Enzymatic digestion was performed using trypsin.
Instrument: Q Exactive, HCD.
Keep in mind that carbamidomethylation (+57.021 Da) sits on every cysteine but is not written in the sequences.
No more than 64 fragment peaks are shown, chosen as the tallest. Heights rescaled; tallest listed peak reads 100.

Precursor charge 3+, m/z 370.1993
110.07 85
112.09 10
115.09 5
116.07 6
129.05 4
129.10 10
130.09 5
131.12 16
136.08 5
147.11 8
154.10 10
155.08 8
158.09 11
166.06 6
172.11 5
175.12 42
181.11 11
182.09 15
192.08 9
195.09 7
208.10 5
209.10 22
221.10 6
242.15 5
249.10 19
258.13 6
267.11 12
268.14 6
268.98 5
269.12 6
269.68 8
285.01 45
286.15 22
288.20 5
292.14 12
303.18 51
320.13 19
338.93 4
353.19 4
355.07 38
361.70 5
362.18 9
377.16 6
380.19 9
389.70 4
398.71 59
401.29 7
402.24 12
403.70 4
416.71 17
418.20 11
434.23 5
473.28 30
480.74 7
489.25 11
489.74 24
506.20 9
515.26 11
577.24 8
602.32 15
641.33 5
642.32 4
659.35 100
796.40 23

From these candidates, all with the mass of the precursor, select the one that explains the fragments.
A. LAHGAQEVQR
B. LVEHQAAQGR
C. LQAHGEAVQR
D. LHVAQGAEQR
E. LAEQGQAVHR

C, i.e. LQAHGEAVQR. How many b and y ions match? 4 for A, 1 for B, 10 for C, 3 for D and 1 for E.

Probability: 0.99
Peak identities: 175.12 y1 | 303.18 y2 | 402.24 y3 | 473.28 y4 | 602.32 y5 | 659.35 y6 | 796.40 y7 | 398.71 y7^2+ | 434.23 y8^2+ | 242.15 b2 | 158.09 y1-NH3 | 286.15 y2-NH3 | 641.33 y6-H2O | 642.32 y6-NH3 | 389.70 y7-H2O^2+ | 489.74 y9-NH3^2+ | 181.11 int AH-CO | 195.09 int HG | 209.10 int AH | 110.07 Imm-H | 112.09 Imm-R-NH3